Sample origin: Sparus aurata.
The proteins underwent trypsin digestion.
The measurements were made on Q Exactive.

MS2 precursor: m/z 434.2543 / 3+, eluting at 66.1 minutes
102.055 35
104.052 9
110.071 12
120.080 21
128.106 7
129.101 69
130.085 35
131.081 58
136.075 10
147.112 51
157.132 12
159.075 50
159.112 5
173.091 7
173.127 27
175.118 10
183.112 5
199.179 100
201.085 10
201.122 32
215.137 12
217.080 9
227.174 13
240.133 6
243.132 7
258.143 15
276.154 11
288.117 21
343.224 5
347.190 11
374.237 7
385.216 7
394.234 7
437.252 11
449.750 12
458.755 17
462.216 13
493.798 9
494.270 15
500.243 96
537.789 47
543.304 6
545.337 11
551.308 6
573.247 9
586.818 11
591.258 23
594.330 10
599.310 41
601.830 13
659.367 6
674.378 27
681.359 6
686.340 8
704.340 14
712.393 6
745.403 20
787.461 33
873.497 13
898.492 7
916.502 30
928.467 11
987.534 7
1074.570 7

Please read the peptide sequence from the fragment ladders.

Precursor m/z 434.2543 at 3+ works out to 1299.741 Da neutral mass.

Here is the y series, read from the C-terminus and starting from water plus a proton (19.018):
y1 147.112: +128.094 = K
y2 276.154: +129.042 = E
y4 545.337: +269.183 = possibly L/I + R
y5 674.378: +129.041 = E
y6 787.461: +113.083 = L/I
y7 916.502: +129.041 = E
y8 987.534: +71.032 = A
y9 1074.570: +87.036 = S
MH+ exceeds the last y ion by 226.18, corresponding to maybe L/I + L/I

These singly charged ions give only part of the sequence: (226.18 Da)SAELE(269.183 Da)EK. Leu and Ile weigh the same, so both are written L.

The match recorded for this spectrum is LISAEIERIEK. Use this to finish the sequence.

- LI: calculated 226.168, observed 226.18
- RI: calculated 269.185, observed 269.183
Whole peptide: calculated 1299.740 Da, measured 1299.741.

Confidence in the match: 99%
Peak labels: 199.179 [a2]; 129.101 [y1-H2O]; 147.112 [y1]; 537.789 [y9^2+]; 102.055 [E immonium]; 130.085 [y1-NH3]; 787.461 [y6]; 916.502 [y7]; 674.378 [y5]; 288.117 [internal SAE]; 458.755 [y7^2+]; 258.143 [y2-H2O]; 494.270 [y8^2+]; 227.174 [b2]; 449.750 [y7-H2O^2+]; 276.154 [y2]; 545.337 [y4]; 594.330 [y10^2+]; 394.234 [y6^2+]; 987.534 [y8]; 1074.570 [y9]; 898.492 [y7-H2O]
Another precursor seems to contribute: RLDDVLEDAEK (3+, m/z 434.89): 347.190 [y3]; 385.216 [b3]; 462.216 [y4]; 500.243 [b4]; 591.258 [y5]; 599.310 [b5]; 704.340 [y6]; 712.393 [b6]